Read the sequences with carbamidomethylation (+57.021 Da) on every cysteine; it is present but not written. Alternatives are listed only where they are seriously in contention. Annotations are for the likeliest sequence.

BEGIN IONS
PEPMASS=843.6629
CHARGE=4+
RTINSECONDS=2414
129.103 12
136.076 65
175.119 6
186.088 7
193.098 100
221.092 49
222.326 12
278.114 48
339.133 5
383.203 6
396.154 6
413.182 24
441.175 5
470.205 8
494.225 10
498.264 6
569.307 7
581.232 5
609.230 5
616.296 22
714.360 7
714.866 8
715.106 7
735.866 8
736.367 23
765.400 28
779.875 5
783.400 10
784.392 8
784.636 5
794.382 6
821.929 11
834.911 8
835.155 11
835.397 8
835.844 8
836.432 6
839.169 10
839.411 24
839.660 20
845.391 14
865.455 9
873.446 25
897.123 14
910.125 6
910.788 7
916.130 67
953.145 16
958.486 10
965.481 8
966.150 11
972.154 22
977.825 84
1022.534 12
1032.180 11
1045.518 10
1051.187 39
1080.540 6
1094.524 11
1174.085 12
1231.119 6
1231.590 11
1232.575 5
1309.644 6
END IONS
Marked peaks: {"765.400": "y7", "383.203": "y7^2", "836.432": "y8 +A", "965.481": "y9 +E", "1094.524": "y10 +E", "1231.590": "y11 +H", "616.296": "y11^2", "865.455": "y16^2", "958.486": "y18^2 +GE", "1022.534": "y19^2 +K", "1174.085": "y22^2 +STD", "873.446": "y25^3 +GTL", "897.123": "y26^3 +A", "916.130": "y27^3 +G", "977.825": "y29^3 +GQ", "1032.180": "y30^3 +Y", "221.092": "b2 +GY", "278.114": "b3 +G", "441.175": "b4 +Y", "714.360": "b22^3", "1051.187": "b31^3", "609.230": "b6-NH3", "193.098": "a2", "413.182": "a4", "839.411": "p-NH3^4", "186.088": "internal GQ", "396.154": "internal HEE", "136.076": "imm Y", "839.660": "p-NH3^4 13C"}
Top candidate: GYGYGQGAGTLSTDKGESLGIKHEEAPGHRPTT
Estimated probability: 0.99
Competing matches: none in contention
Modifications: none
Mass error: +1.4 ppm
Bond coverage: 16 of 32
Protein match: Cysteine and glycine-rich protein 1 (CSRP1, P21291)
Position in protein: 70-102
Order not fixed by the main ion series: G1-Y2, G5-Q6, G9-L11, S12-D14, G16-E17, S18-K22, P27-P31

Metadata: Sample organism: Homo sapiens. Experimental condition: material: bladder tissue; method: LC-MS/MS, Q Exactive HF. The data were collected using HCD fragmentation.